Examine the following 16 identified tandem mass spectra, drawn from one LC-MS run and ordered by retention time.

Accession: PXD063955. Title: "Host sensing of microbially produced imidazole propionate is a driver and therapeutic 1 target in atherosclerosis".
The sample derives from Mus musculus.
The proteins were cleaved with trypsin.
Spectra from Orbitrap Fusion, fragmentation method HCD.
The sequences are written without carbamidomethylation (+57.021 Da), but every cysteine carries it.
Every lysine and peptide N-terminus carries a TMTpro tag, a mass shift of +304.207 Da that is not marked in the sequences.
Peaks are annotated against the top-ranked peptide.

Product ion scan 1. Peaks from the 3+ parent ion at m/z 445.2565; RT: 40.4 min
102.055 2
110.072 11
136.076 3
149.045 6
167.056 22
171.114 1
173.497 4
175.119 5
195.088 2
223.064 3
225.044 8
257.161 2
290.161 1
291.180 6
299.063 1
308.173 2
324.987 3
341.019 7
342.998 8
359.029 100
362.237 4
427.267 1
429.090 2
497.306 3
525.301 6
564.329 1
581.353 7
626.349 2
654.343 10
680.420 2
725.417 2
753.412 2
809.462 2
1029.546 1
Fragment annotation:
imm E: 102.06
imm H: 110.07
imm Y: 136.08
y1: 175.12
y2-NH3: 257.16
y5++: 291.18
int HGI: 308.17
b1: 362.24
y4-NH3: 427.27
a2: 497.31
b2: 525.30
y5-NH3: 564.33
y5: 581.35
a3: 626.35
b3: 654.34
y6: 680.42
a4: 725.42
b4: 753.41
y7: 809.46
Call: GYEVHGIVR [0.99]

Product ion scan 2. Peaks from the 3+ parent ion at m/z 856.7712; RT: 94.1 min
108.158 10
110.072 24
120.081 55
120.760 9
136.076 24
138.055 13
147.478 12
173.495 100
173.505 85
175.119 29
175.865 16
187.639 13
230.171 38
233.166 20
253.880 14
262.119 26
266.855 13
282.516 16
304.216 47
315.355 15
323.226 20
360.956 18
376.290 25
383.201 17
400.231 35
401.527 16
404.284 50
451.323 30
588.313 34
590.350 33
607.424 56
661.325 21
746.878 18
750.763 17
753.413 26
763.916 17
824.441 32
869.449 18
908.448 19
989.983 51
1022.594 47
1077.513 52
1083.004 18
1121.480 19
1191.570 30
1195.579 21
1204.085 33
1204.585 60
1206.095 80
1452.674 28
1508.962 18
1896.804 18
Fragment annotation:
imm Y: 136.08
y1: 175.12
y2++: 304.22
a1: 376.29
b1: 404.28
b3: 590.35
y2: 607.42
b4: 753.41
y10++: 763.92
y12++: 908.45
y13++: 989.98
y6: 1022.59
Call: VADYCENNYIQATDKR [0.90]

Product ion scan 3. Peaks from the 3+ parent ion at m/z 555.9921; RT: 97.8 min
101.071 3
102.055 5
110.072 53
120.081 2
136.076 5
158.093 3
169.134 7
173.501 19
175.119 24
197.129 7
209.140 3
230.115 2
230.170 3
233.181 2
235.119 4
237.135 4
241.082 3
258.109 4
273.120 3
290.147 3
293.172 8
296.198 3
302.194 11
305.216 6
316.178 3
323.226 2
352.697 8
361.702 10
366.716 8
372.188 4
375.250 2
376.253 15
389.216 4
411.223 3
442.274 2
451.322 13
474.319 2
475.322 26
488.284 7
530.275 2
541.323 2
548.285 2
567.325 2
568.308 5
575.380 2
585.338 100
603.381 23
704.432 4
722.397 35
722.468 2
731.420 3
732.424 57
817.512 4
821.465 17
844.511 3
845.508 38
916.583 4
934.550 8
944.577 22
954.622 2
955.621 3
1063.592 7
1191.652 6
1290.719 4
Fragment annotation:
imm Q: 101.07
imm E: 102.06
imm H: 110.07
y1-NH3: 158.09
int PV-CO: 169.13
y1: 175.12
int PV: 197.13
int VH-CO: 209.14
int QE-CO: 230.12
int HP: 235.12
int VH: 237.14
int QE: 258.11
y2-NH3: 273.12
y2: 290.15
y5++: 293.17
int PVV: 296.20
whole tag: 305.22
y6-H2O++: 352.70
y6++: 361.70
y3-NH3: 372.19
b1: 376.25
y3: 389.22
int PVVD: 411.22
b2: 475.32
y4: 488.28
b7++: 541.32
y5-H2O: 567.33
y5-NH3: 568.31
a3: 575.38
y5: 585.34
b3: 603.38
a4: 704.43
y6: 722.40
b4: 732.42
a5: 817.51
y7: 821.47
b5: 845.51
a6: 916.58
y8: 934.55
b6: 944.58
y9: 1063.59
y10: 1191.65
y11: 1290.72
Call: AVQELVHPVVDR [0.99]

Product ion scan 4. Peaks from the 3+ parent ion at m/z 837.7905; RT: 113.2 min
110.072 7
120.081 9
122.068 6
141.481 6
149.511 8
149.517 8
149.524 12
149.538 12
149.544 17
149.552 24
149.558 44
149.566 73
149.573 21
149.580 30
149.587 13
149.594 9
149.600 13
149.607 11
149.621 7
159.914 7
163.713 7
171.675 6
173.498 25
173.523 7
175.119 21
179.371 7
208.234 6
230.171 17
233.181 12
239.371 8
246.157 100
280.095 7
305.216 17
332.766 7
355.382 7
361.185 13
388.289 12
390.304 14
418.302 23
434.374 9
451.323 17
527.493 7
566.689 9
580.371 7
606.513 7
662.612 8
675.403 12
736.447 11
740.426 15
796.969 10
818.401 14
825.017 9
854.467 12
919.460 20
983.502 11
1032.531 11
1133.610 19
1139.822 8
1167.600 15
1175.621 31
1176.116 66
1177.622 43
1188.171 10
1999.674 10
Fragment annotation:
y1: 175.12
y2: 246.16
whole tag: 305.22
y3: 361.19
a1: 390.30
b1: 418.30
b3: 675.40
b7++: 740.43
b8++: 796.97
y7: 818.40
y12++: 854.47
y8: 919.46
y14++: 983.50
y9: 1032.53
b14++: 1133.61
Call: LQEENKELTSQLEDAR [0.99]

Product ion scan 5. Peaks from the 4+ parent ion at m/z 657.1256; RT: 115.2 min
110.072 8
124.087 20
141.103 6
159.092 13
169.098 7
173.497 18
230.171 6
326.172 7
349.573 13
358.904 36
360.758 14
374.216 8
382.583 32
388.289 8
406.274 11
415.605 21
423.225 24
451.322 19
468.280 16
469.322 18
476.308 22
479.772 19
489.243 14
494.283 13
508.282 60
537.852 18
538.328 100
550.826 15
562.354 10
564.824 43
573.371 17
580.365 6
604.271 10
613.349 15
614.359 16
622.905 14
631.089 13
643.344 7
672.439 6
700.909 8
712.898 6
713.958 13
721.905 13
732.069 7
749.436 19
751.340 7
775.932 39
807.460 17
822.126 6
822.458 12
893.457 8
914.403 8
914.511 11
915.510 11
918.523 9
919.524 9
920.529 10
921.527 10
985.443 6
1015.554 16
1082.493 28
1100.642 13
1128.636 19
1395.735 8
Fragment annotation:
int PLD: 326.17
y3++: 360.76
int PPLD: 423.23
y1: 451.32
b6++: 508.28
y6++: 538.33
b7++: 564.82
b8++: 613.35
y9++: 700.91
y10++: 749.44
b11++: 775.93
b6: 1015.55
a7: 1100.64
b7: 1128.64
Call: RAPEQELPPLDPEEIRK [0.90]

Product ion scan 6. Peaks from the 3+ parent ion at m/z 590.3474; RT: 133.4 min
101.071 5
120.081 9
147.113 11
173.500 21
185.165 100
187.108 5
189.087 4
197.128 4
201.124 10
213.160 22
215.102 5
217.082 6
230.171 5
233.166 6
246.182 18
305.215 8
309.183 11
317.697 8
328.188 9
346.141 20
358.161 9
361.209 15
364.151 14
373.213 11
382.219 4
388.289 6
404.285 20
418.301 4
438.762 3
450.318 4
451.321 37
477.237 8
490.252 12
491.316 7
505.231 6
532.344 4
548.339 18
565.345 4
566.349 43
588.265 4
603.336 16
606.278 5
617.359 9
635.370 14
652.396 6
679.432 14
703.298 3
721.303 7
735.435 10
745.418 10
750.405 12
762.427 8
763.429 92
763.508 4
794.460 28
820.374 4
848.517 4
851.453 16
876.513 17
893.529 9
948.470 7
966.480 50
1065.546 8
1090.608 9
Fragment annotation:
imm Q: 101.07
whole tag: 305.22
int IVD: 328.19
b1: 404.29
y1: 451.32
b2: 491.32
b3: 548.34
y2: 566.35
b4-H2O: 617.36
b4: 635.37
y3: 679.43
a5: 735.44
b5-H2O: 745.42
b5: 763.43
y4: 794.46
a6: 848.52
b6: 876.51
y5: 893.53
b8: 1090.61
Call: VSGSQIVDIDK [0.99]

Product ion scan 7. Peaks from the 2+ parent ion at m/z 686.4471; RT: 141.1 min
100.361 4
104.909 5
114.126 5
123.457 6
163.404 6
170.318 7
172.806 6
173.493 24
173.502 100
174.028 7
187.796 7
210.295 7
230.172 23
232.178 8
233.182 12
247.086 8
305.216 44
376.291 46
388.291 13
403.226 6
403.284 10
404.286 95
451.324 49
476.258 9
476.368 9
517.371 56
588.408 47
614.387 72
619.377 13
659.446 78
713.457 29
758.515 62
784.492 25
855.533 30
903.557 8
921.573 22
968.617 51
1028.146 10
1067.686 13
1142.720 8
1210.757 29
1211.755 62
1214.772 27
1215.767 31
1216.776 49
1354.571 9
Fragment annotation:
whole tag: 305.22
a1: 376.29
b1: 404.29
y1: 451.32
b2: 517.37
b3: 588.41
y2: 614.39
b4: 659.45
y3: 713.46
b5: 758.52
y4: 784.49
y5: 855.53
b6: 921.57
y6: 968.62
Call: VLAAVYK [0.99]

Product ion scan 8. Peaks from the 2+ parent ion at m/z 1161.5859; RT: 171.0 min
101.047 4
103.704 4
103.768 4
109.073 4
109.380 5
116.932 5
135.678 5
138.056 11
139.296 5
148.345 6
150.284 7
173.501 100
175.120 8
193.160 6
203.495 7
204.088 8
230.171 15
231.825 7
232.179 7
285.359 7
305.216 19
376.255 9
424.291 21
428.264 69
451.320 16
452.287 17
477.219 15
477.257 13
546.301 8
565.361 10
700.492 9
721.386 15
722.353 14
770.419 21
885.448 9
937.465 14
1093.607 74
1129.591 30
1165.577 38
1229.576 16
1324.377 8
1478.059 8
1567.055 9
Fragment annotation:
whole tag: 305.22
a1: 424.29
y1: 451.32
b1: 452.29
y2: 565.36
b4-CH4SO: 721.39
b6-CH4SO: 937.47
y7: 1093.61
prec-CH4SO++: 1129.59
b8-CH4SO: 1165.58
b8: 1229.58
Call: FM[Oxidation]ADTDLDPGCTLNK [0.90]

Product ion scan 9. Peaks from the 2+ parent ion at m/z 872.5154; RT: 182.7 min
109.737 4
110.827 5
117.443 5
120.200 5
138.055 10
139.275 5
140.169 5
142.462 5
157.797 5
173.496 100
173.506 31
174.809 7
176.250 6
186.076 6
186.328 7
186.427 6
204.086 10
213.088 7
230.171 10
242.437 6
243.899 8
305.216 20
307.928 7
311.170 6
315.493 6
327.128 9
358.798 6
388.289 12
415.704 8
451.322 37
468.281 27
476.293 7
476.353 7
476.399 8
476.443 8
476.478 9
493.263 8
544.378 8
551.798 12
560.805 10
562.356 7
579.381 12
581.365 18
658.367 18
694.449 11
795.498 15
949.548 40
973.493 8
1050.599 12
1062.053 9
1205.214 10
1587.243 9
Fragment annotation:
whole tag: 305.22
y1: 451.32
b1: 468.28
y2-NH3: 562.36
y2: 579.38
b2: 581.37
b3: 694.45
b4: 795.50
y5: 949.55
y6: 1050.60
Call: YLLTPCLQK [0.90]

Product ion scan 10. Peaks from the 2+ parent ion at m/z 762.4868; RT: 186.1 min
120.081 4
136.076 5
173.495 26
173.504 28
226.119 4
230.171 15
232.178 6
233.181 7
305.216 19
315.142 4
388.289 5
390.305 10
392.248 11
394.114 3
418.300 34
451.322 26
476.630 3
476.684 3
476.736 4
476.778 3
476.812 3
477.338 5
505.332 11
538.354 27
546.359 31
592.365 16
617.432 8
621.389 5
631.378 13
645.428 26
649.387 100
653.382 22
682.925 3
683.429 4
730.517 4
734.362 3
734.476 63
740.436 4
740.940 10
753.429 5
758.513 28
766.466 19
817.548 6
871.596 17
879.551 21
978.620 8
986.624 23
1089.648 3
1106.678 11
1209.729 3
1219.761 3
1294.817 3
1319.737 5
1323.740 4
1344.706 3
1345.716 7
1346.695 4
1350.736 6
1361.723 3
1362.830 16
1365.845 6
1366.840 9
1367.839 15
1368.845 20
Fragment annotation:
whole tag: 305.22
a1: 390.31
b1: 418.30
y1: 451.32
y2: 538.35
b2: 546.36
a3: 617.43
b3: 645.43
y3: 653.38
a4: 730.52
b4: 758.51
y4: 766.47
b5: 871.60
y5: 879.55
y6: 978.62
b6: 986.62
y7-NH3: 1089.65
y7: 1106.68
Call: LQVLIDSK [0.99]

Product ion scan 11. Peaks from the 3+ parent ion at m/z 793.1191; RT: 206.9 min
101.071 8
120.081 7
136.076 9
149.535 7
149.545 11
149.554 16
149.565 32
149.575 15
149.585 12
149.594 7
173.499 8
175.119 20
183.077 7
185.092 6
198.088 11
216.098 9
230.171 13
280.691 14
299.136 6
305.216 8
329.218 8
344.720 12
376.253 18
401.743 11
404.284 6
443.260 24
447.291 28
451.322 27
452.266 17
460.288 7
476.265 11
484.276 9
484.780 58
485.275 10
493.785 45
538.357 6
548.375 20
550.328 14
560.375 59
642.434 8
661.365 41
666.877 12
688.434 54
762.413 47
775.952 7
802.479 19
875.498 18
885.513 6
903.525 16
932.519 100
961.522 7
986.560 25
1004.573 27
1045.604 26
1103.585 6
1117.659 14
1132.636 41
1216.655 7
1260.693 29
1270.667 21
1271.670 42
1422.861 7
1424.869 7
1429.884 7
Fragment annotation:
imm Q: 101.07
y1: 175.12
int NT-H2O: 198.09
int NT: 216.10
whole tag: 305.22
b1: 376.25
y4-NH3: 443.26
b2: 447.29
y4: 460.29
b3: 560.38
y7: 661.37
b4: 688.43
y8: 762.41
b5: 802.48
y9: 875.50
b6-H2O: 885.51
b6: 903.53
y10: 932.52
b7-H2O: 986.56
b7: 1004.57
y11: 1045.60
b8: 1117.66
y12: 1132.64
y13: 1260.69
Call: AALQNTTLQSLGLTGGSATIR [0.99]

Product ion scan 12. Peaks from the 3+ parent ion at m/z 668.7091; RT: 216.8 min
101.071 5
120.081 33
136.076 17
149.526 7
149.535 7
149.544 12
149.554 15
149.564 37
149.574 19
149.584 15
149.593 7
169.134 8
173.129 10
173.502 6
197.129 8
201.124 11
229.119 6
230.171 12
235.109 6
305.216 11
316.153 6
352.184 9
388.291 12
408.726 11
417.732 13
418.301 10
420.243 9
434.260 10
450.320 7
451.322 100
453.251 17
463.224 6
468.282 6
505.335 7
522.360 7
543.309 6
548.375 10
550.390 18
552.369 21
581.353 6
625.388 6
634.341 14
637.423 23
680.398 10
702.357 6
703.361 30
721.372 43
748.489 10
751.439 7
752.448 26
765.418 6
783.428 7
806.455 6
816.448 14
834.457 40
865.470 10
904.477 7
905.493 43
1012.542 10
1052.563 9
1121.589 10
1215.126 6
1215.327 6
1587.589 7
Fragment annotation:
imm F: 120.08
int SL-CO: 173.13
int SL: 201.12
int LD: 229.12
int FS: 235.11
whole tag: 305.22
int SLD: 316.15
b1: 434.26
y1: 451.32
int FSLD: 463.22
y2: 550.39
b3: 634.34
y3: 637.42
b4-H2O: 703.36
b4: 721.37
y4: 752.45
b5-H2O: 816.45
b5: 834.46
b6: 905.49
b7: 1052.56
b8-H2O: 1121.59
Call: EAESLAFSLDSVK [0.99]

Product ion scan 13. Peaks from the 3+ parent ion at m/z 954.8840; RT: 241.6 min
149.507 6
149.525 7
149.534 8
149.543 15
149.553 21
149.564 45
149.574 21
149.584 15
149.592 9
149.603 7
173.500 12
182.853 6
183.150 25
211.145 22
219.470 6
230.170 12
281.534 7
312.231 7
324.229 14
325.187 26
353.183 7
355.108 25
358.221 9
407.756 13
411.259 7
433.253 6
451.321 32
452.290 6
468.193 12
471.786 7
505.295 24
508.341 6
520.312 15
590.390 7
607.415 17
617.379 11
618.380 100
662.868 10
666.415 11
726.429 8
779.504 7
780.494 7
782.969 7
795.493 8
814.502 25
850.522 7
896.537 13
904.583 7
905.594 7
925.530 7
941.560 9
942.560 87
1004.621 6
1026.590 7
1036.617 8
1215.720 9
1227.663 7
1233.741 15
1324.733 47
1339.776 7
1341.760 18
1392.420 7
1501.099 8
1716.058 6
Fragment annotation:
int IP-CO: 183.15
int IP: 211.15
int PIL: 324.23
int PVQ: 325.19
int PILS: 411.26
y1: 451.32
int QPIL: 452.29
b2: 505.30
a3: 590.39
y3: 607.42
b3: 618.38
y10++: 662.87
y5: 795.49
b5: 814.50
y6: 896.54
b6-NH3: 925.53
b6: 942.56
y10: 1324.73
Call: EAIPVQPILSSVPTTETSTGVK [0.90]

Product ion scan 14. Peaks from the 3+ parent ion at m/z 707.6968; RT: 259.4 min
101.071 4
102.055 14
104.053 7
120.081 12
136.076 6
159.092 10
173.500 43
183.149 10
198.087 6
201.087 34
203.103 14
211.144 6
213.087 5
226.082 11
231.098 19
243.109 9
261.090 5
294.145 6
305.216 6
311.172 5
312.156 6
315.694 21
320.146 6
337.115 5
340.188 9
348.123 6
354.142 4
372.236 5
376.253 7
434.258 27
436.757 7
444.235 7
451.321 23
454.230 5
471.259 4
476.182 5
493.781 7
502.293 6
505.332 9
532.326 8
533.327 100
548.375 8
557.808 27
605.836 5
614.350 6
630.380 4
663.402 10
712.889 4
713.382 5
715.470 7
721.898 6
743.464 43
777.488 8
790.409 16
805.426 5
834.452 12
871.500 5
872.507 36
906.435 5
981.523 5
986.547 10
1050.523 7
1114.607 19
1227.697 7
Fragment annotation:
imm Q: 101.07
imm E: 102.06
imm M: 104.05
y2-H2O: 201.09
whole tag: 305.22
y3: 320.15
int PLE: 340.19
int SME: 348.12
b1: 434.26
int PLEN: 454.23
int QSME: 476.18
a2: 505.33
b2: 533.33
b3: 630.38
a4: 715.47
b4: 743.46
b5: 872.51
b6: 986.55
b7: 1114.61
b8: 1227.70
Call: EVPLENQLQSMEVTEA [0.99]

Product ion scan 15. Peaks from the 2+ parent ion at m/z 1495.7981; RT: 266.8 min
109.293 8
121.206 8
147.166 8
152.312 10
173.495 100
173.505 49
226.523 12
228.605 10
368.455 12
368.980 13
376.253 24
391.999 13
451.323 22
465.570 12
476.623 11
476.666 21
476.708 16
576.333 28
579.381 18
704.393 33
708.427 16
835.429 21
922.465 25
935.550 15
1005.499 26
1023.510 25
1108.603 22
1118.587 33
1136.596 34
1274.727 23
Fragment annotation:
b1: 376.25
y1: 451.32
b3: 576.33
y2: 579.38
b4: 704.39
y3: 708.43
b5: 835.43
b6: 922.47
y5: 935.55
b7-H2O: 1005.50
b7: 1023.51
a8: 1108.60
b8-H2O: 1118.59
b8: 1136.60
y8: 1274.73
Call: AAEQMSTLPIDAPSPLENLEQK [0.99]

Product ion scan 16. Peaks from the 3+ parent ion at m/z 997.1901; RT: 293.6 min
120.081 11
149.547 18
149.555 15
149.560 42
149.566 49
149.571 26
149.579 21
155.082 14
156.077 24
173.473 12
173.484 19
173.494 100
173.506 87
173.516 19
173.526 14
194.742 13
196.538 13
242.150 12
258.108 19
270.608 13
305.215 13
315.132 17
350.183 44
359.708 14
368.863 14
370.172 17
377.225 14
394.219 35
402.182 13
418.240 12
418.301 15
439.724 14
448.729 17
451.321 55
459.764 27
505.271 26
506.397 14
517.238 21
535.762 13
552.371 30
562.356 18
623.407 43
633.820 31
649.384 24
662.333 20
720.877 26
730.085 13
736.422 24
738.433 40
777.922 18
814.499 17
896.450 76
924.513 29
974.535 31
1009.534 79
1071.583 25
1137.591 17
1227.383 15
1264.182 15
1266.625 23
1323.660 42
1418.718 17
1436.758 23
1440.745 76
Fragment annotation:
imm F: 120.08
whole tag: 305.22
int QEG: 315.13
int PGSQ: 370.17
int CLQ: 402.18
y1: 451.32
y2: 552.37
b3: 562.36
y3: 623.41
b4: 649.38
y10++: 720.88
b5: 736.42
y4: 738.43
b6: 896.45
y5: 924.51
b7: 1009.53
y6: 1071.58
b8: 1137.59
b9: 1266.63
b10: 1323.66
b11-H2O: 1418.72
y10: 1440.75
Call: GSLSSCLQEGLIPGSQFWDATK [0.99]